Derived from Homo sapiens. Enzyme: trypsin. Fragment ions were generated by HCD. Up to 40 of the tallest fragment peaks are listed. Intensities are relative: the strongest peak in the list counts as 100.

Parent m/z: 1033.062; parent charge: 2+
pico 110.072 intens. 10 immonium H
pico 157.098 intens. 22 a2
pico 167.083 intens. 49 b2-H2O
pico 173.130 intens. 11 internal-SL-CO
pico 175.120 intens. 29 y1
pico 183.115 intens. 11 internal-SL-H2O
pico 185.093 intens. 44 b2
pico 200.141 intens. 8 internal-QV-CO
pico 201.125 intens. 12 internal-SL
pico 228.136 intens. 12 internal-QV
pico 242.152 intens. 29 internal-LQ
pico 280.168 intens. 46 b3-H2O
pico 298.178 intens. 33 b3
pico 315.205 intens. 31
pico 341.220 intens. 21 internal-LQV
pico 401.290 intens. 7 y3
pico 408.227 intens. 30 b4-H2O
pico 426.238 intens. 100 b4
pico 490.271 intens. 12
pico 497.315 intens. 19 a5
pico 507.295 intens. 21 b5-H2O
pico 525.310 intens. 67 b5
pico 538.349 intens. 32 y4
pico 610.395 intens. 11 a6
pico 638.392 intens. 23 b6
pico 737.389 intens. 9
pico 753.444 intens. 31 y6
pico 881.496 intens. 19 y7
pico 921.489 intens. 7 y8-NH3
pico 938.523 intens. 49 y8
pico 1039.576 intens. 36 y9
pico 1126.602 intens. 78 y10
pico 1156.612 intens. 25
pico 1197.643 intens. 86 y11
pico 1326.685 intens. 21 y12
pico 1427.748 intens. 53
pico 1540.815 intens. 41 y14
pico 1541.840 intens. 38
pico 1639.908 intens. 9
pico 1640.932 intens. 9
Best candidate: PSLQVITEASTGQSQHLIR - 0.99
Mods: none; Chemical formula: C88H149N27O30; Theoretical neutral mass: 2064.0964 Da; Explained intensity: 84%; Cleavages seen: 15 of 18; From protein: Follistatin-related protein 4 (FSTL4, Q6MZW2); Position in protein: 569-587; Protein's organism: Homo sapiens; Precursor neutral mass: 2064.109 Da; Order not fixed by the main ion series: P1-S2, S14-Q15